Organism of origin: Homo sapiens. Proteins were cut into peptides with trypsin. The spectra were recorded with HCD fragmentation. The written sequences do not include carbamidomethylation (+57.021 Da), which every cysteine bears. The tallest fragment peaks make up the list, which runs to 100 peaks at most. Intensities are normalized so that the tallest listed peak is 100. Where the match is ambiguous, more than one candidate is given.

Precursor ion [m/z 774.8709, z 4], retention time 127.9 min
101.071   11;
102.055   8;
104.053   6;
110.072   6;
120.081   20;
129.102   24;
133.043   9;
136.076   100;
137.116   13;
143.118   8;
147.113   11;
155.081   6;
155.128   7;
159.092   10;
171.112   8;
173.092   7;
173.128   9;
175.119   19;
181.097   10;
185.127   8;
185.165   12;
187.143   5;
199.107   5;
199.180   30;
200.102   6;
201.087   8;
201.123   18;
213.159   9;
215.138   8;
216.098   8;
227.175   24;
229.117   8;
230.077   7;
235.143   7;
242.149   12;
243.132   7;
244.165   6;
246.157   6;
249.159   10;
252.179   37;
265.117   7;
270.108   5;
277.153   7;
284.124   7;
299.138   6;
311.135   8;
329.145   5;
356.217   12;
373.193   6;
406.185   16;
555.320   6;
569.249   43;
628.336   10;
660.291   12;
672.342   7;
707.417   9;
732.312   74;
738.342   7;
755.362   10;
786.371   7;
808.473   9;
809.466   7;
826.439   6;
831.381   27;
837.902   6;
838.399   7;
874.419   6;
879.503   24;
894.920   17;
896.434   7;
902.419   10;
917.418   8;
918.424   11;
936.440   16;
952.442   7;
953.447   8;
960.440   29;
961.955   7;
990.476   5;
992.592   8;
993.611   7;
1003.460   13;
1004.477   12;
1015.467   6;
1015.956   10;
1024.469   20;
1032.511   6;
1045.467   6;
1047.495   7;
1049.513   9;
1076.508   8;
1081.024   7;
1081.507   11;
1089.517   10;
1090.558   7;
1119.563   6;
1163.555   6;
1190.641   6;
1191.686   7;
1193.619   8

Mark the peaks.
[(175.119, "y1 +R"), (246.157, "y2 +A"), (406.185, "y3 +C"), (569.249, "y4 +Y"), (732.312, "y5 +Y"), (831.381, "y6 +V"), (902.419, "y7 +A"), (1003.460, "y8 +T"), (837.902, "y14++"), (894.920, "y15++ +N"), (960.440, "y16++ +M"), (1024.469, "y17++ +Q"), (230.077, "b2 +DN"), (660.291, "b6"), (936.440, "b8 +LY"), (1047.495, "b18++"), (1015.467, "y17-H2O++"), (1015.956, "y17-NH3++"), (918.424, "b8-H2O"), (1089.517, "b19-NH3++"), (143.118, "internal-AV-CO"), (155.081, "internal-TA-H2O"), (171.112, "internal-AV"), (173.092, "internal-TA"), (173.128, "internal-SL-CO"), (187.143, "internal-TL-CO"), (201.087, "internal-AE"), (201.123, "internal-SL"), (215.138, "internal-TL"), (216.098, "internal-NT"), (242.149, "internal-LQ"), (249.159, "internal-LY-CO"), (277.153, "internal-LY"), (373.193, "internal-LQM"), (101.071, "immonium Q"), (102.055, "immonium E"), (104.053, "immonium M"), (133.043, "immonium C(cam)"), (136.076, "immonium Y"), (838.399, "y14++ M+1")]

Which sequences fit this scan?
DNSKNTLYLQMNSLRAEDTAVYYCAR
Estimated probability: 99%

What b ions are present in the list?
b2, b6, b8 and b18.